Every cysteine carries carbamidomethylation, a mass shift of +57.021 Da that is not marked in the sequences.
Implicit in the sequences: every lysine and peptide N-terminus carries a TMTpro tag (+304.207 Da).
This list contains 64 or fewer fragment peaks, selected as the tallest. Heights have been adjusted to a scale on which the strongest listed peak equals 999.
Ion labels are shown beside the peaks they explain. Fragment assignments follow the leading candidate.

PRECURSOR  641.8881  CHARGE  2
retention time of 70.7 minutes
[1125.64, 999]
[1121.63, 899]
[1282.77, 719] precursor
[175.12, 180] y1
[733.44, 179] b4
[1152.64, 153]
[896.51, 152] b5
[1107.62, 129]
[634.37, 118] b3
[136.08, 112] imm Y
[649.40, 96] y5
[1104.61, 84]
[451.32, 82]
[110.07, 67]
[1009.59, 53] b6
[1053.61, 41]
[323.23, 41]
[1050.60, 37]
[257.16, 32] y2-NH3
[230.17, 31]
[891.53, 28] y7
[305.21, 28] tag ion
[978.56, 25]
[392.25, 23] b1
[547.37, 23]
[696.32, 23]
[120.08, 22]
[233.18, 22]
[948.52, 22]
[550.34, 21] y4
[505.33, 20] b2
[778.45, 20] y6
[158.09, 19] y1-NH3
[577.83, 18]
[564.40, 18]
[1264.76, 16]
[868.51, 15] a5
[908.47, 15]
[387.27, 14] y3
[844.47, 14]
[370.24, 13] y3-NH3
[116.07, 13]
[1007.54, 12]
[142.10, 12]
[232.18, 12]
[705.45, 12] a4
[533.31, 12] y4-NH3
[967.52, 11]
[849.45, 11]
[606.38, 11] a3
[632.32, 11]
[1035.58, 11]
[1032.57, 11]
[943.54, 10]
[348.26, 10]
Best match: SLEVYLVR (very strong, 99%)
PTMs: only the fixed ones
Error: -0.1 ppm
Matched intensity: 39%
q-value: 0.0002
Protein match: Ubiquitin carboxyl-terminal hydrolase 15 (Usp15, Q9R085)
Position in protein: 446-453
Organism: Rattus norvegicus
Neutral mass: 1281.762 Da
Order not fixed by the main ion series: none

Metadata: Species sampled: Rattus norvegicus. The sample: material: hippocampus; time: aged (70 weeks old at start); tmt mix: ethanol gavage and water gavage rats; fraction: 7. The digest was prepared with trypsin. For these measurements the instrument was Q Exactive HF.